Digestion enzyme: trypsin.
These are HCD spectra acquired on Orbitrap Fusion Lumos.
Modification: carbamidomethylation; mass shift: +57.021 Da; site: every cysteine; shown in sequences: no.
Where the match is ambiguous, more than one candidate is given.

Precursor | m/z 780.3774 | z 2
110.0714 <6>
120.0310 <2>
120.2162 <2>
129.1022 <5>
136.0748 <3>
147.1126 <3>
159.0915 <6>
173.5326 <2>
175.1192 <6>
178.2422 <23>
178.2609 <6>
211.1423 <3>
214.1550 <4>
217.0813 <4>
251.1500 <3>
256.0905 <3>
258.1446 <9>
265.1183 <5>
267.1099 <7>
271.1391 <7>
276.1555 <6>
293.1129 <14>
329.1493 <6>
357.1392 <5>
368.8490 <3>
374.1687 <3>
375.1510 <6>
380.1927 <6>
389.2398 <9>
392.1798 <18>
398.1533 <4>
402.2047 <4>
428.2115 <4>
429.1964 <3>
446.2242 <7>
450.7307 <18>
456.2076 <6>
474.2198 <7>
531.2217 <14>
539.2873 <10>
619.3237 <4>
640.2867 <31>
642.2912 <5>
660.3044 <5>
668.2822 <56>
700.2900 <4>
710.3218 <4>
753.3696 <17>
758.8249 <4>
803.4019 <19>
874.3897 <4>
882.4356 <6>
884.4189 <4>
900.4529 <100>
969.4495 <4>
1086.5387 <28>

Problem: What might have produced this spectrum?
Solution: TDTGVWPPSSTAQGR
How sure: confident

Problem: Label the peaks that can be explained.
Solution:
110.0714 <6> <?>
120.0310 <2> <?>
120.2162 <2> <?>
129.1022 <5> <?>
136.0748 <3> <?>
147.1126 <3> <?>
159.0915 <6> <imm. W>
173.5326 <2> <?>
175.1192 <6> <y1>
178.2422 <23> <?>
178.2609 <6> <?>
211.1423 <3> <?>
214.1550 <4> <?>
217.0813 <4> <b2>
251.1500 <3> <?>
256.0905 <3> <?>
258.1446 <9> <internal-TGV>
265.1183 <5> <?>
267.1099 <7> <?>
271.1391 <7> <?>
276.1555 <6> <?>
293.1129 <14> <?>
329.1493 <6> <?>
357.1392 <5> <b4-H2O>
368.8490 <3> <?>
374.1687 <3> <?>
375.1510 <6> <b4>
380.1927 <6> <?>
389.2398 <9> <?>
392.1798 <18> <?>
398.1533 <4> <?>
402.2047 <4> <y8^2+>
428.2115 <4> <?>
429.1964 <3> <?>
446.2242 <7> <a5>
450.7307 <18> <y9^2+>
456.2076 <6> <b5-H2O>
474.2198 <7> <b5>
531.2217 <14> <?>
539.2873 <10> <?>
619.3237 <4> <y6>
640.2867 <31> <?>
642.2912 <5> <b6-H2O>
660.3044 <5> <b6>
668.2822 <56> <?>
700.2900 <4> <?>
710.3218 <4> <?>
753.3696 <17> <?>
758.8249 <4> <?>
803.4019 <19> <y8>
874.3897 <4> <?>
882.4356 <6> <y9-H2O>
884.4189 <4> <?>
900.4529 <100> <y9>
969.4495 <4> <?>
1086.5387 <28> <y10>

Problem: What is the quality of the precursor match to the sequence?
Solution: The m/z should be 780.3761 in theory, so the error is +1.7 ppm.

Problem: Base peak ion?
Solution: m/z 900.4529 is identified as y9, representing the last 9 residues (PPSSTAQGR), charge 1+.

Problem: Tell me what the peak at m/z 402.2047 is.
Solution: Ion y8^2+ is the peak at m/z 402.2047: the last 8 residues (PSSTAQGR), charge 2+.

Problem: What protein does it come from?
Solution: N-terminal methylation protein (Moth_1551, Q2RI79), residues 65 to 79; number of other genes with the same peptide: 1.